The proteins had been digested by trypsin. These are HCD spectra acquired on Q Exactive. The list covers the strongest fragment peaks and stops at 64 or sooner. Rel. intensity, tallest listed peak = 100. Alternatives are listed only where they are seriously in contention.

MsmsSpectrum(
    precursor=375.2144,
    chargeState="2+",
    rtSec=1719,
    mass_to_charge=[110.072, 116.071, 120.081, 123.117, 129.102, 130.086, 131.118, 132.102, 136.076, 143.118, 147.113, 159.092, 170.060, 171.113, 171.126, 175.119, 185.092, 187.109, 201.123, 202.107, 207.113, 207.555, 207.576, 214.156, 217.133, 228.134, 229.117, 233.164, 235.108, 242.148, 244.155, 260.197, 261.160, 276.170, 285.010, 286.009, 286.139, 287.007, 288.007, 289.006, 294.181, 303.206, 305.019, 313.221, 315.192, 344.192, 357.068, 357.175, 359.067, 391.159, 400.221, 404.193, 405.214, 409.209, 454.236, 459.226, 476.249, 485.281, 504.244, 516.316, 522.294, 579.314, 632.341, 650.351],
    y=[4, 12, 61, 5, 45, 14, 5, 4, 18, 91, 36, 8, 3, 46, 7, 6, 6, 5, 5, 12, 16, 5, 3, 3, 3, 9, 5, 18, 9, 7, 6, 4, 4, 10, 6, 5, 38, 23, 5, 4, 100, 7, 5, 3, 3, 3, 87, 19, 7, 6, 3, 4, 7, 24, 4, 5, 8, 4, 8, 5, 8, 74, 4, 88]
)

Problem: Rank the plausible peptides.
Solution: VAGLDFK, 0.99

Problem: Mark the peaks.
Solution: {"imm F": 120.081, "y(1)-18": 129.102, "y(1)-17": 130.086, "a(2)": 143.118, "y(1)": 147.113, "b(2)": 171.113, "int(LD-28)": 201.123, "b(3)": 228.134, "int(LD)": 229.117, "int(AGL)": 242.148, "y(2)-18": 276.170, "int(GLD)": 286.139, "y(2)": 294.181, "int(AGLD)": 357.175, "y(3)": 409.209, "y(4)": 522.294, "y(5)": 579.314, "y(6)-18": 632.341, "y(6)": 650.351}

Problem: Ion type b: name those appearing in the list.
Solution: b2 and b3.